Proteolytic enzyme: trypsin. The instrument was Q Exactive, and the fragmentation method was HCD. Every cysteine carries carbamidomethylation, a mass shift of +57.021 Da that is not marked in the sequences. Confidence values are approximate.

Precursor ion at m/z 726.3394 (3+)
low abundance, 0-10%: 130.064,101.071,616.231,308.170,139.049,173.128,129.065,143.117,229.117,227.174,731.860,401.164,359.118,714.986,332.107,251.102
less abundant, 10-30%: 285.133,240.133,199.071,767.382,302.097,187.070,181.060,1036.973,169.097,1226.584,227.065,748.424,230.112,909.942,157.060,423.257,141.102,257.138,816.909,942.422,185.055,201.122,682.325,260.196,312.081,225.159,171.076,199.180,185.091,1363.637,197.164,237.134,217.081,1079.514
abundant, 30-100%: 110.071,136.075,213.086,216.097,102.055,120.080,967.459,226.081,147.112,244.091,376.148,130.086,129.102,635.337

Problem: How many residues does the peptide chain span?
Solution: A total of 19 residues.

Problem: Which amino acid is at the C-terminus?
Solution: K, that is, lysine.

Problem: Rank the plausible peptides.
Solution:
1. NEDGEVAVHFTDDLPDYLK	99%

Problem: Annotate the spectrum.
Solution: 110.071 -> immonium H; 136.075 -> immonium Y; 213.086 -> internal-PD; 216.097 -> a2; 102.055 -> immonium E; 120.080 -> immonium F; 967.459 -> y17^2+; 226.081 -> b2-H2O; 147.112 -> y1; 244.091 -> b2; 376.148 -> internal-PDY; 130.086 -> y1-NH3; 129.102 -> y1-H2O; 635.337 -> y5; 285.133 -> internal-HF; 199.071 -> internal-TD-H2O; 767.382 -> y13^2+; 302.097 -> internal-EDG; 187.070 -> internal-GE; 1226.584 -> y10; 227.065 -> b2-NH3; 748.424 -> y6; 909.942 -> y16^2+; 423.257 -> y3; 257.138 -> internal-HF-CO; 816.909 -> y14^2+; 201.122 -> internal-EV-CO; 682.325 -> y11^2+; 260.196 -> y2; 185.091 -> internal-PD-CO; 1363.637 -> y11; 237.134 -> internal-VH; 217.081 -> internal-TD; 1079.514 -> y9; 308.170 -> internal-AVH; 229.117 -> internal-EV; 731.860 -> y12^2+; 401.164 -> internal-DGEV; 359.118 -> b3; 332.107 -> internal-TDD

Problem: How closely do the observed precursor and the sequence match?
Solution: The theoretical value, m/z 726.3393, yields a relative error of +0.2 ppm.

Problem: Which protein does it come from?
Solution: Uncharacterized protein (Bma-dig-1, A0A4E9F4E4), residues 1931 to 1949.

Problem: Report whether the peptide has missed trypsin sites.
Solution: None.